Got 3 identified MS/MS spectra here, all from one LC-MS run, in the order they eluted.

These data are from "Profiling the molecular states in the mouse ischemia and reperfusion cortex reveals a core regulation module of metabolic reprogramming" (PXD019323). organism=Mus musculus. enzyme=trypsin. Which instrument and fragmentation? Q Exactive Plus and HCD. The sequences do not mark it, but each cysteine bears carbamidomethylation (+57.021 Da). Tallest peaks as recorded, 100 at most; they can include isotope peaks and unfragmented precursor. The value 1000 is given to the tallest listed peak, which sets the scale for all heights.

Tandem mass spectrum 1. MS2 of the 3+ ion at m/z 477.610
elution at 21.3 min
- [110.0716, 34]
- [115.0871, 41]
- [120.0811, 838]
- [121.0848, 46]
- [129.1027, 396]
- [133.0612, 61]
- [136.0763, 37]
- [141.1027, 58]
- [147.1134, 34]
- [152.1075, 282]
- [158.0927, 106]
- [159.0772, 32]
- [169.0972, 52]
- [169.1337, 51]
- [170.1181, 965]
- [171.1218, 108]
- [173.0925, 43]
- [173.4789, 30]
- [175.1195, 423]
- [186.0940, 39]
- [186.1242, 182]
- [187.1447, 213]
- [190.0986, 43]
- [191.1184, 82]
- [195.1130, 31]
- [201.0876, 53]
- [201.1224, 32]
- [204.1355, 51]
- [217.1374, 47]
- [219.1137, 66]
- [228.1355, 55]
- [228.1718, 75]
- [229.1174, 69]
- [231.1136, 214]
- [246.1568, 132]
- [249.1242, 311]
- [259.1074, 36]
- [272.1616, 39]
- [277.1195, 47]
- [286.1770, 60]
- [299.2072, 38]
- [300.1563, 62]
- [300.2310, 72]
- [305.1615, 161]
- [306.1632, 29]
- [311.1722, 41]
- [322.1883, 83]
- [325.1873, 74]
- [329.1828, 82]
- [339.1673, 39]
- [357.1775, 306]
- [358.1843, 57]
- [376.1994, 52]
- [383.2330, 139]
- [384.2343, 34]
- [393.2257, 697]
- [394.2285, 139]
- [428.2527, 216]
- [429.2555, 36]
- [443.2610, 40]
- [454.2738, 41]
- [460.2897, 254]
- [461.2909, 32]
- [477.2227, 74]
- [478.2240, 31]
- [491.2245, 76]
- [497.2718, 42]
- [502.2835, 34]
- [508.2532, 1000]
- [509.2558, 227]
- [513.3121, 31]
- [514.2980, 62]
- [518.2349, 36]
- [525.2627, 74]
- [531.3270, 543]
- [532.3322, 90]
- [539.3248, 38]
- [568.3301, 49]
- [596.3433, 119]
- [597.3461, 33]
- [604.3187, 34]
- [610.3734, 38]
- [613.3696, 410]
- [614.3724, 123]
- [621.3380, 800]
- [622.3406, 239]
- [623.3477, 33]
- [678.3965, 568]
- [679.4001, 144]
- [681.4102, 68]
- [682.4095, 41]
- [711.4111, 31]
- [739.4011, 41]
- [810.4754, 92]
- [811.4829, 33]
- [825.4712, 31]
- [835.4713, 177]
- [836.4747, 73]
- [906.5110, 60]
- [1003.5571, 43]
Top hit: VKAEPAK(+86.04)IDAFR (probable, 90%)
Monoisotopic mass: 1429.7929 Da; Cleavages seen: 10 of 11; Taxon: Mus musculus
What each peak is: 175.1195 y1; 322.1883 y2; 393.2257 y3; 508.2532 y4; 621.3380 y5; 311.1722 y5 2+; 835.4713 y6; 906.5110 y7; 1003.5571 y8; 502.2835 y8 2+; 228.1718 b2; 299.2072 b3; 428.2527 b4; 596.3433 b6; 810.4754 b7; 158.0927 y1-NH3; 305.1615 y2-NH3; 376.1994 y3-NH3; 491.2245 y4-NH3; 141.1027 b3-H2O 2+; 169.0972 internal-PA; 173.0925 internal-AE-CO; 191.1184 internal-AF-CO; 201.0876 internal-AE; 201.1224 internal-ID-CO; 219.1137 internal-AF; 229.1174 internal-ID; 286.1770 internal-AK(+86.04); 300.1563 internal-IDA; 329.1828 internal-KAE; 383.2330 internal-PAK(+86.04); 120.0811 F immonium; 121.0848 F immonium 13C; 306.1632 y2-NH3 13C; 384.2343 internal-PAK(+86.04) 13C; 394.2285 y3 13C; 429.2555 b4 13C; 509.2558 y4 13C; 597.3461 b6 13C; 622.3406 y5 13C; 623.3477 y5 13C2; 811.4829 b7 13C; 836.4747 y6 13C

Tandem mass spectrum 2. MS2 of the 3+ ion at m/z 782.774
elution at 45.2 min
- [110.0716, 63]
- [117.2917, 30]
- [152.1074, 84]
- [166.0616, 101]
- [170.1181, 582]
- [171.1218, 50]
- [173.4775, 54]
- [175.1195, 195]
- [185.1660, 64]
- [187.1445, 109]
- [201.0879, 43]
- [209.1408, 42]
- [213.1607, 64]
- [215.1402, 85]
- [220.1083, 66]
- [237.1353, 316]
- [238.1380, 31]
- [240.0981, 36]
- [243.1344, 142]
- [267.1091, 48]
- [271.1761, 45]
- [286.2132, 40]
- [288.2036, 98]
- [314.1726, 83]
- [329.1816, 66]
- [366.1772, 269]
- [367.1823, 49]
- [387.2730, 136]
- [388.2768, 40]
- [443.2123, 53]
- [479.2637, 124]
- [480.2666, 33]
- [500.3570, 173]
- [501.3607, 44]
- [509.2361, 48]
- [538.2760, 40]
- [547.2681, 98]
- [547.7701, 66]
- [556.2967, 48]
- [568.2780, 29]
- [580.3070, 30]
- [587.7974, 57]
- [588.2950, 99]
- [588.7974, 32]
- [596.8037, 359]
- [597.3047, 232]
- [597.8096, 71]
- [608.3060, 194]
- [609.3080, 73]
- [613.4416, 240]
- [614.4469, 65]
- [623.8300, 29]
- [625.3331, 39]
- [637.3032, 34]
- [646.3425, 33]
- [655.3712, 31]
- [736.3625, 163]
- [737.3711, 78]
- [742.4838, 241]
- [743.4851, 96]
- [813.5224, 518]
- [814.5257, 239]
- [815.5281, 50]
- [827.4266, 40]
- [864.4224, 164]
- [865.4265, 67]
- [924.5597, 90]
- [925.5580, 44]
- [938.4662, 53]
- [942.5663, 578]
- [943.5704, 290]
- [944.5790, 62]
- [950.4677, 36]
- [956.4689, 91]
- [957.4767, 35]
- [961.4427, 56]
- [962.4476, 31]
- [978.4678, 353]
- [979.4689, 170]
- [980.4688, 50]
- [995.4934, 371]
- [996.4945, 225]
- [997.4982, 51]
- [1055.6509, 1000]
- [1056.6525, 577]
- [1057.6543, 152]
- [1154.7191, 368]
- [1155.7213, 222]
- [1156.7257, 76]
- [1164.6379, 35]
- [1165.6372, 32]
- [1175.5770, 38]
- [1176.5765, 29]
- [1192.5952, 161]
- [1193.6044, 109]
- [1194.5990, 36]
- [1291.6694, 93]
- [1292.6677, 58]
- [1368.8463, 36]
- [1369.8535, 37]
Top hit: VHELEQQNK(+86.04)VLEAELLVLR (probable, 90%)
Monoisotopic mass: 2345.2955 Da; Cleavages seen: 17 of 18; Taxon: Mus musculus
What each peak is: 175.1195 y1; 288.2036 y2; 387.2730 y3; 500.3570 y4; 613.4416 y5; 742.4838 y6; 813.5224 y7; 942.5663 y8; 1055.6509 y9; 1154.7191 y10; 1368.8463 y11; 237.1353 b2; 366.1772 b3; 479.2637 b4; 608.3060 b5; 736.3625 b6; 864.4224 b7; 978.4678 b8; 1192.5952 b9; 596.8037 b9 2+; 1291.6694 b10; 646.3425 b10 2+; 271.1761 y2-NH3; 924.5597 y8-H2O; 961.4427 b8-NH3; 1175.5770 b9-NH3; 587.7974 b9-H2O 2+; 588.2950 b9-NH3 2+; 209.1408 a2; 580.3070 a5; 950.4677 a8; 185.1660 internal-VL-CO; 201.0879 internal-EA; 213.1607 internal-VL; 215.1402 internal-EL-CO; 243.1344 internal-EL; 267.1091 internal-HE; 314.1726 internal-LEA; 329.1816 internal-NK(+86.04); 443.2123 internal-LEAE; 509.2361 internal-HELE; 110.0716 H immonium; 238.1380 b2 13C; 367.1823 b3 13C; 388.2768 y3 13C; 480.2666 b4 13C; 501.3607 y4 13C; 588.7974 b9-NH3 2+ 13C; 597.3047 b9 2+ 13C; 597.8096 b9 2+ 13C2; 609.3080 b5 13C; 614.4469 y5 13C; 737.3711 b6 13C; 743.4851 y6 13C; 814.5257 y7 13C; 815.5281 y7 13C2; 865.4265 b7 13C; 925.5580 y8-H2O 13C; 943.5704 y8 13C; 944.5790 y8 13C2; 962.4476 b8-NH3 13C; 979.4689 b8 13C; 980.4688 b8 13C2; 1056.6525 y9 13C; 1057.6543 y9 13C2; 1155.7213 y10 13C; 1156.7257 y10 13C2; 1176.5765 b9-NH3 13C; 1193.6044 b9 13C; 1194.5990 b9 13C2; 1292.6677 b10 13C; 1369.8535 y11 13C

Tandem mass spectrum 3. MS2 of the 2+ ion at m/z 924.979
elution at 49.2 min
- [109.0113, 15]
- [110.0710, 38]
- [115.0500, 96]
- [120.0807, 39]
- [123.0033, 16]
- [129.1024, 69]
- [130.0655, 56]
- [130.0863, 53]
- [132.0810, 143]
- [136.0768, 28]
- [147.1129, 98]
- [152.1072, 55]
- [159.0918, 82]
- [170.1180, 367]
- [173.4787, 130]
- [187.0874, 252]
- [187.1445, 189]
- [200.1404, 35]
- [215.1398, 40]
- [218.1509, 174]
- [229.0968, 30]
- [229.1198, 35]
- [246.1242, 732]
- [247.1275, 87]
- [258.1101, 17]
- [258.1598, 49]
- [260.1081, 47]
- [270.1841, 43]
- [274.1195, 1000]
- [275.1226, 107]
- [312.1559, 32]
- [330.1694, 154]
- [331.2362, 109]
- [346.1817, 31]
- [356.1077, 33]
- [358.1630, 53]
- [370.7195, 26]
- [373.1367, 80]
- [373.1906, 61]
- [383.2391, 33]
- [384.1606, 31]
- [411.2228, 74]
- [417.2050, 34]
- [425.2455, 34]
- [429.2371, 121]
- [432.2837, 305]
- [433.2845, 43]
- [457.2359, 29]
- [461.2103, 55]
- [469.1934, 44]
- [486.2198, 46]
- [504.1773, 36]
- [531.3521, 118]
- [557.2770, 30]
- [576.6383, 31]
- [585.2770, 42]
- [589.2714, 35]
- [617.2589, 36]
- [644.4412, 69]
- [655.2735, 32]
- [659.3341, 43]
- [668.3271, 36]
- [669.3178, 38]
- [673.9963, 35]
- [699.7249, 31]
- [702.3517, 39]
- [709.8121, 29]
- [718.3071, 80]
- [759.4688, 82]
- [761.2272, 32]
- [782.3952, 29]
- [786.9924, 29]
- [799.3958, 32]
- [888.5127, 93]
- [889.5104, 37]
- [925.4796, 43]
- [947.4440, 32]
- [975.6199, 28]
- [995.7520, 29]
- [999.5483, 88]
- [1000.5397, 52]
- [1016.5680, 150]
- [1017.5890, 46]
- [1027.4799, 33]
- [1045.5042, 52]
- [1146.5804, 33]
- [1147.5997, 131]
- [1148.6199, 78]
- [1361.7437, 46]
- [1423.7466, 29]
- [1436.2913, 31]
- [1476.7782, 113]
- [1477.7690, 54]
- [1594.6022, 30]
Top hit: SWVDK(+86.04)MQEDLVTLAK (probable, 90%)
Monoisotopic mass: 1847.9339 Da; Cleavages seen: 13 of 14; Taxon: Mus musculus
What each peak is: 147.1129 y1; 218.1509 y2; 331.2362 y3; 432.2837 y4; 531.3521 y5; 644.4412 y6; 759.4688 y7; 888.5127 y8; 1016.5680 y9; 1147.5997 y10; 1361.7437 y11; 1476.7782 y12; 274.1195 b2; 373.1906 b3; 702.3517 b5; 129.1024 y1-H2O; 130.0863 y1-NH3; 200.1404 y2-H2O; 999.5483 y9-NH3; 246.1242 a2; 187.1445 internal-TL-CO; 215.1398 internal-TL; 229.1198 internal-DL; 258.1101 internal-QE; 260.1081 internal-MQ; 330.1694 internal-DK(+86.04); 346.1817 internal-K(+86.04)M; 358.1630 internal-EDL; 373.1367 internal-QED; 429.2371 internal-VDK(+86.04); 457.2359 internal-EDLV; 461.2103 internal-DK(+86.04)M; 486.2198 internal-QEDL; 504.1773 internal-MQED; 589.2714 internal-DK(+86.04)MQ; 159.0918 W immonium; 247.1275 a2 13C; 275.1226 b2 13C; 433.2845 y4 13C; 889.5104 y8 13C; 1477.7690 y12 13C